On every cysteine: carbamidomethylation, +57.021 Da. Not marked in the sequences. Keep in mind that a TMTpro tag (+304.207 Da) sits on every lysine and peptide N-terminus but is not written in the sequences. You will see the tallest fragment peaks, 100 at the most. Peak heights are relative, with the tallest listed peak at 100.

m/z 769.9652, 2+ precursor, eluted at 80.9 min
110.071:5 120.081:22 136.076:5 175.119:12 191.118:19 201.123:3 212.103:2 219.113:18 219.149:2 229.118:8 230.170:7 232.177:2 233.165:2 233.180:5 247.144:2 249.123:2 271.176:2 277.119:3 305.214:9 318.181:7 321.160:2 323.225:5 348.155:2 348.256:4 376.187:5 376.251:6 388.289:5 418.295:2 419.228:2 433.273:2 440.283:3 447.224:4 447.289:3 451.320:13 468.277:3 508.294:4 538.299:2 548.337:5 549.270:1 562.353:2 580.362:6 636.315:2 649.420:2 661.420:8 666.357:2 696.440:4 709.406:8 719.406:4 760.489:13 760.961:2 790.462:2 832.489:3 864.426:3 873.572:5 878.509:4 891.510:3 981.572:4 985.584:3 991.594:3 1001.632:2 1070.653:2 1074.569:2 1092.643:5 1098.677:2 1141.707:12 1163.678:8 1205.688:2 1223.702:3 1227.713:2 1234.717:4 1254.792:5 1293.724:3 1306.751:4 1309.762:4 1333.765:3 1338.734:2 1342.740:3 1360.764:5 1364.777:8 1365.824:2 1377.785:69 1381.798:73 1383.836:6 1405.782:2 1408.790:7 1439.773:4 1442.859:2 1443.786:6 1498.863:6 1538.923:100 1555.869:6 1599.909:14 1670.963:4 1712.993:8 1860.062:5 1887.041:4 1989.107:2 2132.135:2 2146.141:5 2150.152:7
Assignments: 175.119: y1 +R | 538.299: y4 +SYL | 666.357: y5 +Q | 878.509: y7 +VL | 991.594: y8 +I | 1092.643: y9 +T | 1163.678: y10 +A | 376.251: b1 +A | 447.289: b2 +A | 548.337: b3 +T | 661.420: b4 +I | 760.489: b5 +V | 873.572: b6 +L | 1001.632: b7 +Q | 271.176: y2-NH3 | 1070.653: b8-H2O | 348.256: a1 | 760.961: parent-H2O++ | 1538.923: parent | 136.076: immonium Y | 305.214: intact tag
Candidates:
  AATIVLQSYLR (90%)
Molecular formula: C64[13C]7H120N16[15N]2O19 | Theoretical neutral mass: 1537.9153 Da | Error: +0.4 ppm | Share of listed intensity explained: 29% | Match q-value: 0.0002 | Species: Rattus norvegicus | Stretches of unproven order: S8-L10

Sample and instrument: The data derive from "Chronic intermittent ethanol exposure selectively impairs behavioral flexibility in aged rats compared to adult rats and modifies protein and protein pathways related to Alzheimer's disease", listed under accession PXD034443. Origin (species): Rattus norvegicus. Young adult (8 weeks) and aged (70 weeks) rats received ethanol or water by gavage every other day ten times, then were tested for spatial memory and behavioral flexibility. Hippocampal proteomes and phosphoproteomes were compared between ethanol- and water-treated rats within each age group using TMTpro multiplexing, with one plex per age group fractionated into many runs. The sample: material: hippocampus; time: aged (70 weeks old at start); tmt mix: ethanol gavage and water gavage rats; fraction: 21. The proteins underwent trypsin digestion. Run on Q Exactive HF.